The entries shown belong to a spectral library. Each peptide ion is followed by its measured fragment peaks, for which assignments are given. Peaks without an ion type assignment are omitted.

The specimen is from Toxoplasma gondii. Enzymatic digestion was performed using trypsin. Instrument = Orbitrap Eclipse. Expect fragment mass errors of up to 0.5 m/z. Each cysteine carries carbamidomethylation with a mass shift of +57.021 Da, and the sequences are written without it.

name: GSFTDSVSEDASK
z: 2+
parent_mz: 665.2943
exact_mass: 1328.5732
Mz: [120.11, 129.13, 147.17, 234.17, 274.13, 305.21, 375.18, 393.31, 420.20, 490.27, 549.37, 636.37, 637.41, 656.22, 735.47, 736.44, 804.43, 822.50, 823.53, 937.51, 938.55, 1038.56, 1039.57]
h: [100, 16, 10, 9, 17, 14, 8, 10, 12, 8, 8, 59, 16, 14, 31, 9, 8, 44, 12, 56, 19, 53, 19]
ion: ["Imm-F", "y1-H2O", "y1", "y2", "b3-H2O", "y3", "b4-H2O", "b4", "y4", "b5-H2O", "y5", "y6", "y6 isotope", "precursor-H2O 2+", "y7", "y7 isotope", "y8-H2O", "y8", "y8 isotope", "y9", "y9 isotope", "y10", "y10 isotope"]
Estimated probability: 99%